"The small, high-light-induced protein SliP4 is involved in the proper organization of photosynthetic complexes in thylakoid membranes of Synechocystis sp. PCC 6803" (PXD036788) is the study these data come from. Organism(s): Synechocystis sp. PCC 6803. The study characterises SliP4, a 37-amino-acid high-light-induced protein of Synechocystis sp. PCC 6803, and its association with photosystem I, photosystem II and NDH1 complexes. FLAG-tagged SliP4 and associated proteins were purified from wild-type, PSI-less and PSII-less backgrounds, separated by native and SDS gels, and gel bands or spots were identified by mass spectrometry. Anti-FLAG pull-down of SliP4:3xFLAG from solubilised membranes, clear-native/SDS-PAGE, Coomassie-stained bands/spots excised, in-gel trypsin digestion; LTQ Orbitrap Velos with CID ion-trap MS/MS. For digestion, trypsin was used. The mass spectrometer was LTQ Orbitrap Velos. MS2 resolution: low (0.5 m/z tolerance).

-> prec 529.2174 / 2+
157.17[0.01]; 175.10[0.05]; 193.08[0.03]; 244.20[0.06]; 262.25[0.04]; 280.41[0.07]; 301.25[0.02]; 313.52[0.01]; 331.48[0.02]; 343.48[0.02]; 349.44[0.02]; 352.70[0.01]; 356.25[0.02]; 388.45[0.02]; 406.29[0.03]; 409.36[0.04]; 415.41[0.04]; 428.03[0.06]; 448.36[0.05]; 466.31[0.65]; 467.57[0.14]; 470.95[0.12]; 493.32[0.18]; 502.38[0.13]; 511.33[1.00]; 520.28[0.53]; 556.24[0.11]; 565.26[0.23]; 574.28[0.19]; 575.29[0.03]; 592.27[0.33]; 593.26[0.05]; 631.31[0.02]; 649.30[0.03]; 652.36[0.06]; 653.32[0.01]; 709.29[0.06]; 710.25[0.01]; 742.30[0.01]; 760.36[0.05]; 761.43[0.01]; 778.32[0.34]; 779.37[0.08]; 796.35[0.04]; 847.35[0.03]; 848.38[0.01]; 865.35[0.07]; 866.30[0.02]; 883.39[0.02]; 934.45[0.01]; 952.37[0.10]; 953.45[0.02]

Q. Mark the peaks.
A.
ion	m/z
y2	193.08
y5	466.31
y6	565.26
y7	652.36
y8	709.29
y9	796.35
y10	883.39
b5	406.29
b6	493.32
b7	592.27
b8	649.30
b9	778.32
b11	952.37
b3-18	244.20
b7-18	574.28
b8-18	631.31
b9-18	760.36
b10-18	847.35
p-18^2+	520.28
b7 M+1	593.26
y7 M+1	653.32
y8 M+1	710.25
b9-18 M+1	761.43
b9 M+1	779.37
b11 M+1	953.45

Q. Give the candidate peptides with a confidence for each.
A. SSSSGSVGESSS
Estimated confidence: 99%

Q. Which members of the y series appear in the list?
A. y2, y5, y6, y7, y8, y9 and y10.

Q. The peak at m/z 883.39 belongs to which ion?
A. Identity of m/z 883.39: y10 - the last 10 residues (SSGSVGESSS), charge 1+.

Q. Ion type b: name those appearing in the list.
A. b5, b6, b7, b8, b9 and b11.